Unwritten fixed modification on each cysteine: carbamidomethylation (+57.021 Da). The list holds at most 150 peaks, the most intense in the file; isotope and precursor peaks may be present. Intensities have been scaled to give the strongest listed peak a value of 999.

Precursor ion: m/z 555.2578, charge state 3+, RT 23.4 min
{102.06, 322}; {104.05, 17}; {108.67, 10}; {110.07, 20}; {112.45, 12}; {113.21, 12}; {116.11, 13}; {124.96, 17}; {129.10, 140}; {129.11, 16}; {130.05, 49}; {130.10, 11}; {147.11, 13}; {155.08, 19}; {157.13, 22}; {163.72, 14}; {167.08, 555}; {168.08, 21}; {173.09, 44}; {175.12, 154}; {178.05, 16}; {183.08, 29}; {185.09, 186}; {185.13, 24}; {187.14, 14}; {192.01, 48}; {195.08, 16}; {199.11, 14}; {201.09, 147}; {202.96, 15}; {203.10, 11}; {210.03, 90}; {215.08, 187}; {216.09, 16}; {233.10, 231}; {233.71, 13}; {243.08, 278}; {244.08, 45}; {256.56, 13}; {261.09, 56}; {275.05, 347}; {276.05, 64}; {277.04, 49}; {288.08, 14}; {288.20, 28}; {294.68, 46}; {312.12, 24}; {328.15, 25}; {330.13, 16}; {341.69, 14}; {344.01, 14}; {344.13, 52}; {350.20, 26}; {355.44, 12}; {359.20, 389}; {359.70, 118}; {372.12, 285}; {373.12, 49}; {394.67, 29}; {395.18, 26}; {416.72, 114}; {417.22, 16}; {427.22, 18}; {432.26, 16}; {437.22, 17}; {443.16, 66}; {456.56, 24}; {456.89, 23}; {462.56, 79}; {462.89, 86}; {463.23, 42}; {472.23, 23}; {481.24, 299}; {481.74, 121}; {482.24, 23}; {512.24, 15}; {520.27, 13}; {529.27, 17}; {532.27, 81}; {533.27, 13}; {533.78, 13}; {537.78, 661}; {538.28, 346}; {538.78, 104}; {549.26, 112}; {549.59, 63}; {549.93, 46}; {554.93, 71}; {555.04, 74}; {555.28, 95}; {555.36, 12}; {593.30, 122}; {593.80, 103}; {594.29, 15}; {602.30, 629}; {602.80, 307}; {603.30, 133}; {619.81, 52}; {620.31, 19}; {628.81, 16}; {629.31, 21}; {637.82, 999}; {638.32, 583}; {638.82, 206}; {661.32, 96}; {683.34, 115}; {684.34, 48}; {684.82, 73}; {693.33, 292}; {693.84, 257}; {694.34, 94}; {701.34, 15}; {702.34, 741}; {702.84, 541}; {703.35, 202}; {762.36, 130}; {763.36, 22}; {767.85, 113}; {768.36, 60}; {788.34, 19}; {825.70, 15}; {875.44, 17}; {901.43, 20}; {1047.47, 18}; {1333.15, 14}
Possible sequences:
#1 EMEAELEDERKQ(deam)R | firm
Modified residues: deamidation on Q12 | Elemental formula: C66H110N20O28S | Error: -0.2 ppm | Species: Homo sapiens
Fragment ions: 102.06: a1, 104.05: immonium M, 173.09: EA-CO internal, 175.12: y1, 183.08: EA-H2O internal, 201.09: EA internal, 233.10: a2, 243.08: b2-H2O, 244.08: b2-H2O isotope, 261.09: b2, 294.68: y4²⁺, 312.12: EAE-H2O internal, 330.13: EAE internal, 350.20: y5-H2O²⁺, 359.20: y5²⁺, 359.70: y5²⁺ isotope, 372.12: b3-H2O, 373.12: b3-H2O isotope, 416.72: y6²⁺, 417.22: y6²⁺ isotope, 432.26: y3, 443.16: b4-H2O, 472.23: y7-H2O²⁺, 481.24: y7²⁺, 481.74: y7²⁺ isotope, 482.24: y7²⁺ 2nd isotope, 512.24: y12³⁺, 529.27: y8-NH3²⁺, 537.78: y8²⁺, 538.28: y8²⁺ isotope, 538.78: y8²⁺ 2nd isotope, 549.26: parent-H2O³⁺, 549.59: parent-H2O³⁺ isotope, 549.93: parent-H2O³⁺ 2nd isotope, 593.30: y9-H2O²⁺, 593.80: y9-H2O²⁺ isotope, 602.30: y9²⁺, 602.80: y9²⁺ isotope, 603.30: y9²⁺ 2nd isotope, 628.81: y10-H2O²⁺, 629.31: y10-NH3²⁺, 637.82: y10²⁺, 638.32: y10²⁺ isotope, 638.82: y10²⁺ 2nd isotope, 693.33: y11-H2O²⁺, 693.84: y11-H2O²⁺ isotope, 694.34: y11-H2O²⁺ 2nd isotope, 702.34: y11²⁺, 702.84: y11²⁺ isotope, 703.35: y11²⁺ 2nd isotope

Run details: Sample species: Homo sapiens. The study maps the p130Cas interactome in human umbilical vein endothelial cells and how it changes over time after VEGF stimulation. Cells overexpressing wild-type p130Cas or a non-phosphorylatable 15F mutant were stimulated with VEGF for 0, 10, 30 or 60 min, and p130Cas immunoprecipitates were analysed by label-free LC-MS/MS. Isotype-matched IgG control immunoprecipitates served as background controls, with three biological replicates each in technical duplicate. Experimental condition: strain: HUVEC; material: endothelial cell lysate immunoprecipitate; genotype: wild-type p130Cas overexpression; treatment: VEGF; time: 10 min; extract: p130Cas IP; method: nanoLC-MS/MS Q Exactive, label-free DDA. The protease here was trypsin. Method used for fragmentation: HCD.